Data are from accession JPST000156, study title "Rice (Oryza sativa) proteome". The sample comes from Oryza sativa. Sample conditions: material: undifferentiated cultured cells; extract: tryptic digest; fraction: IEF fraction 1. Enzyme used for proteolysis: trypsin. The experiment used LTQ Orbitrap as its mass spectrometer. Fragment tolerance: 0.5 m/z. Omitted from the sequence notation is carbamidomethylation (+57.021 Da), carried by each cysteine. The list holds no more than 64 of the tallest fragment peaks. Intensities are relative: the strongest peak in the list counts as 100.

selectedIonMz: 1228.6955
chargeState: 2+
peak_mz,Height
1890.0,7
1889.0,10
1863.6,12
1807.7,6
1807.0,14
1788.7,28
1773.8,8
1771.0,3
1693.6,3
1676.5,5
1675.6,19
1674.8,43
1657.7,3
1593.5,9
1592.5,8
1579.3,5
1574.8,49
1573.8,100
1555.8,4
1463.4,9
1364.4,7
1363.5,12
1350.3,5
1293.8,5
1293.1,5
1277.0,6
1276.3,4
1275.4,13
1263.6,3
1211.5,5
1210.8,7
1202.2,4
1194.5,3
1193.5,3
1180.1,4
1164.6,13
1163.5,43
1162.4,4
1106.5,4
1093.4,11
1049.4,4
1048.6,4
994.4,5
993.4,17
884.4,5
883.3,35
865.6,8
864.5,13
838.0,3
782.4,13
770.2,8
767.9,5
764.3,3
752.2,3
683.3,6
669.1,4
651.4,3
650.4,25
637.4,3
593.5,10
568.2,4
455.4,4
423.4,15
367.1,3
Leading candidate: DLLLLDVTPLSLGIETLGGIFTR
How sure: 0.99
Elemental formula: C113H190N26O34 | Monoisotopic mass: 2455.3938 Da | Bonds covered: 14 of 22 | Precursor neutral mass: 2455.376 Da
Peak annotations:
* 423.4 = y3
* 650.4 = y6
* 864.5 = y8
* 993.4 = y9
* 1106.5 = y10
* 1163.5 = y11
* 1363.5 = y13
* 1573.8 = y15
* 1674.8 = y16
* 838.0 = y16 2+
* 1773.8 = y17
* 1889.0 = y18
* 455.4 = b4
* 568.2 = b5
* 683.3 = b6
* 782.4 = b7
* 883.3 = b8
* 1093.4 = b10
* 1293.8 = b12
* 1592.5 = b15
* 1693.6 = b16
* 1807.0 = b17
* 1863.6 = b18
* 1555.8 = y15-H2O
* 1657.7 = y16-NH3
* 764.3 = b7-H2O
* 651.4 = y6 M+1
* 865.6 = y8 M+1
* 884.4 = b8 M+1
* 994.4 = y9 M+1
* 1164.6 = y11 M+1
* 1364.4 = y13 M+1
* 1574.8 = y15 M+1
* 1593.5 = b15 M+1
* 1675.6 = y16 M+1
* 1890.0 = y18 M+1